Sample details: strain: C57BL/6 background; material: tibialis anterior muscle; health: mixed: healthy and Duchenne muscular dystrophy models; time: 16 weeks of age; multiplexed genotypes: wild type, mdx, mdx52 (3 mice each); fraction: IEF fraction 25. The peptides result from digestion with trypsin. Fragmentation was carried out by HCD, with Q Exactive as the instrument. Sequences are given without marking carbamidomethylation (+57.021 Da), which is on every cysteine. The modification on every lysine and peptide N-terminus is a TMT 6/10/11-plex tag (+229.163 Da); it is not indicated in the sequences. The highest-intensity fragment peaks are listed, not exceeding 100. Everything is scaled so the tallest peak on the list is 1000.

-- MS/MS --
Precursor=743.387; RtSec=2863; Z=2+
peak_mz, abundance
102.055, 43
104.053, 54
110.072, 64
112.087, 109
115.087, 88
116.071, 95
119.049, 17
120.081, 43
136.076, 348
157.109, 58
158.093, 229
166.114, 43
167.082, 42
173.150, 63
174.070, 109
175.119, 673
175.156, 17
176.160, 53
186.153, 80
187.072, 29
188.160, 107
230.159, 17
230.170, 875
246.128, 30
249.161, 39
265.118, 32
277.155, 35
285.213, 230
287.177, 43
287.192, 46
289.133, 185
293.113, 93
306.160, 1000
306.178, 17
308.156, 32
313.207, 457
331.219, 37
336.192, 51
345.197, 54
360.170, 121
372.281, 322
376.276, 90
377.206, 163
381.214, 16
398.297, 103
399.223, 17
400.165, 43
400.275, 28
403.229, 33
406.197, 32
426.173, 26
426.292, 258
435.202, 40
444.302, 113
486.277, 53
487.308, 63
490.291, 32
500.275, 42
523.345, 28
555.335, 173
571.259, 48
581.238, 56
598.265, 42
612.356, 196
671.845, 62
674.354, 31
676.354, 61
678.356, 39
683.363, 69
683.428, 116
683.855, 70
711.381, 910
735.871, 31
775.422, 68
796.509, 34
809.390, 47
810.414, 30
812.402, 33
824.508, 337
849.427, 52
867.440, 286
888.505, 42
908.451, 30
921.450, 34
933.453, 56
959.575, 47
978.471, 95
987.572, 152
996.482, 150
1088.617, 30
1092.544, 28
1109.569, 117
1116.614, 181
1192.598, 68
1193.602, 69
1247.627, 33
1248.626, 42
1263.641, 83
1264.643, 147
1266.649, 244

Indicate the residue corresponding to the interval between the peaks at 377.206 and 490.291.
The gap equals 113.085 and corresponds to leucine or isoleucine (L/I), which has a residue mass of 113.084.

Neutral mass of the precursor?
With 1.00728 as the proton mass, (m/z − 1.00728) × 2 = 1484.759 Da.

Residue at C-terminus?
Arginine [R].

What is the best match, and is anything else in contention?
M(ox)IEGVLYEMR, probability 0.99

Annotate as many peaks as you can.
175.119 -> y1 | 306.160 -> y2 | 435.202 -> y3 | 598.265 -> y4 | 810.414 -> y6 | 867.440 -> y7 | 996.482 -> y8 | 1109.569 -> y9 | 377.206 -> b1 | 490.291 -> b2 | 676.354 -> b4 | 775.422 -> b5 | 888.505 -> b6 | 157.109 -> y1-H2O | 158.093 -> y1-NH3 | 289.133 -> y2-NH3 | 581.238 -> y4-NH3 | 849.427 -> y7-H2O | 978.471 -> y8-H2O | 1092.544 -> y9-NH3 | 426.292 -> b2-CH4SO | 555.335 -> b3-CH4SO | 612.356 -> b4-CH4SO | 824.508 -> b6-CH4SO | 987.572 -> b7-CH4SO | 1116.614 -> b8-CH4SO | 399.223 -> IEGV internal | 406.197 -> LYE internal | 102.055 -> Imm-E | 104.053 -> Imm-M | 112.087 -> Imm-R-NH3 | 136.076 -> Imm-Y | 230.170 -> whole tag